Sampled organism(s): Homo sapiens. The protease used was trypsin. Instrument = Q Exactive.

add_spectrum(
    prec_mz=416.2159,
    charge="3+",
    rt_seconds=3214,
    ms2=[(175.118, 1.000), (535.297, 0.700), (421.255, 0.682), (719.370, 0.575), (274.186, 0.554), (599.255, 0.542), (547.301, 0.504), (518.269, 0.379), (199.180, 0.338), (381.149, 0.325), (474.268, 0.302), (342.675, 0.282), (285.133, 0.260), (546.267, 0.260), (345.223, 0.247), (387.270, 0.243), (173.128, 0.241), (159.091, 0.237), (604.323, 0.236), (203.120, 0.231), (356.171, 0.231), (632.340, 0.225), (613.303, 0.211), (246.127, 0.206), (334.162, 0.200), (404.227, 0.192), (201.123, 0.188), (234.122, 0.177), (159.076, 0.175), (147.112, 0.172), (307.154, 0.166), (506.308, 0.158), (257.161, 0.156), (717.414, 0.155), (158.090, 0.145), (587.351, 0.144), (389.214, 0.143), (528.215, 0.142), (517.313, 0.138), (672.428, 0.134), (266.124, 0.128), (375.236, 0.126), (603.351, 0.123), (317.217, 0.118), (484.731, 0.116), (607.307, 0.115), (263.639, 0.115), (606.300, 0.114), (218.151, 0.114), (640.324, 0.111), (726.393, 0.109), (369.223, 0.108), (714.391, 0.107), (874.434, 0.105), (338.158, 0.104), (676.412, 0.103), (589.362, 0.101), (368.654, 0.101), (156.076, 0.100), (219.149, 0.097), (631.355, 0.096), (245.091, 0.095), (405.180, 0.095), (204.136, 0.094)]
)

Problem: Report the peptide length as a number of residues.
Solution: Number of residues: 10.

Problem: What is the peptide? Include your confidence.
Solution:
* AFHQDLNFVR | 99%

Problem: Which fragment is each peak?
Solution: 175.118 = y1; 535.297 = y4; 421.255 = y3; 274.186 = y2; 599.255 = b5; 518.269 = y4-NH3; 381.149 = int HQD; 474.268 = int LNFV; 356.171 = b3; 404.227 = y3-NH3; 257.161 = y2-NH3; 158.090 = y1-NH3; 528.215 = int FHQD; 874.434 = y7-NH3; 338.158 = b3-H2O; 631.355 = y5-NH3; 405.180 = b7-NH3^2+

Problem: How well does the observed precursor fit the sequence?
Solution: The m/z calculates to 416.2158, so the error is +0.3 ppm.

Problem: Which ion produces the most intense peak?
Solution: m/z 175.118 is labelled y1, which refers to the last residue (R), charge 1+.

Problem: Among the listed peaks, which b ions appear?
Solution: b3 and b5.